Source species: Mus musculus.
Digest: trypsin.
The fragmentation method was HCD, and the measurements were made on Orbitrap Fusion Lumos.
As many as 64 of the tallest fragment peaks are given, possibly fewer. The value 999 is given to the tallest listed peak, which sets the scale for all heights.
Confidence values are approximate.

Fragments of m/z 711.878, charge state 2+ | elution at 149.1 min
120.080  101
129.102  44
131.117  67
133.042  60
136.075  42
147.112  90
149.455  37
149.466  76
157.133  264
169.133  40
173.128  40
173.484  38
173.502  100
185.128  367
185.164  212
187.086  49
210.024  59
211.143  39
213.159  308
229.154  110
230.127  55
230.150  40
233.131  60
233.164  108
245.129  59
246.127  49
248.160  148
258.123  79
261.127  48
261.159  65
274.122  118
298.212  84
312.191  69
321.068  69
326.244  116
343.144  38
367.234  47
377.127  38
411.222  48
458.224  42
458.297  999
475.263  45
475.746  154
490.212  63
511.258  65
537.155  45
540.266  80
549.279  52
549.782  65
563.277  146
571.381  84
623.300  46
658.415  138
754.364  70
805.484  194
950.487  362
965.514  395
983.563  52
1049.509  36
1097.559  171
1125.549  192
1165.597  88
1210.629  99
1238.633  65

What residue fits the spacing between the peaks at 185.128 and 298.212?
Measured gap 113.084 versus residue mass 113.084: a match to leucine or isoleucine (L/I).

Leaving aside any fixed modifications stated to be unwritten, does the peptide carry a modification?
Yes, this peptide carries carbamidomethylation on C4 and carbamidomethylation on C5.

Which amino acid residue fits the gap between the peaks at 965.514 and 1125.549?
Difference 160.035, in line with cysteine (C) with carbamidomethylation (residue mass 160.031).

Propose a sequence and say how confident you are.
ALLC[Carbamidomethyl]C[Carbamidomethyl]FSIPLTK - firm, 99%

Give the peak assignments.
120.08 is imm F | 129.10 is y1-H2O | 133.04 is imm C(cam) | 147.11 is y1 | 157.13 is a2 | 185.13 is b2 | 211.14 is int. IP | 230.15 is y2-H2O | 246.13 is int. LC[Carbamidomethyl]-CO | 248.16 is y2 | 274.12 is int. LC[Carbamidomethyl] | 298.21 is b3 | 312.19 is int. PLT | 321.07 is int. C[Carbamidomethyl]C[Carbamidomethyl] | 458.30 is y4 | 563.28 is y9²⁺ | 571.38 is y5 | 658.42 is y6 | 805.48 is y7 | 965.51 is y8 | 1125.55 is y9 | 1238.63 is y10
Likely co-fragmented peptide: IVIFPVDVETYK (2+, m/z 711.90): 213.16 is b2 | 326.24 is b3 | 411.22 is y3 | 540.27 is y4 | 754.36 is y6 | 950.49 is y8 | 1097.56 is y9 | 1210.63 is y10